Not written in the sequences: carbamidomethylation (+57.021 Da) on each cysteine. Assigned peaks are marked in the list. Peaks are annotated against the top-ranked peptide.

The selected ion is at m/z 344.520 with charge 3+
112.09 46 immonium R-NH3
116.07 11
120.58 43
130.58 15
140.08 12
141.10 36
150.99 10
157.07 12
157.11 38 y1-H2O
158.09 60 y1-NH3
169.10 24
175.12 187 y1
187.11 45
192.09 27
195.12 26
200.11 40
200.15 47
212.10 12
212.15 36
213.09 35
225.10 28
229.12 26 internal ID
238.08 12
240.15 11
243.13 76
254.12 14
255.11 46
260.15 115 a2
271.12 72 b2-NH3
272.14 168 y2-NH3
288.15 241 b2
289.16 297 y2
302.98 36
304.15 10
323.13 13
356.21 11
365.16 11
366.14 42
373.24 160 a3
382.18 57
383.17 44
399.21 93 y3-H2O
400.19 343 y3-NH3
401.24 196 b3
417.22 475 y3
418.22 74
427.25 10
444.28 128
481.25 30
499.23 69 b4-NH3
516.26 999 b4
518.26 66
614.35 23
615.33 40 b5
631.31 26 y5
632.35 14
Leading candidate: RMIDVQNR
Confidence: very high
Next best: n/a
Modified residues: none
Share of listed intensity explained: 75%
Bonds covered: 6 of 7
From protein: GDP-L-fucose synthase (GFUS, Q13630)
Location: 148-155
Protein's organism: Homo sapiens
Order not shown by the fragments: R1-M2

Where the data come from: Source organism: Homo sapiens. Protein digestion was performed with trypsin. Note that fragmentation was by HCD.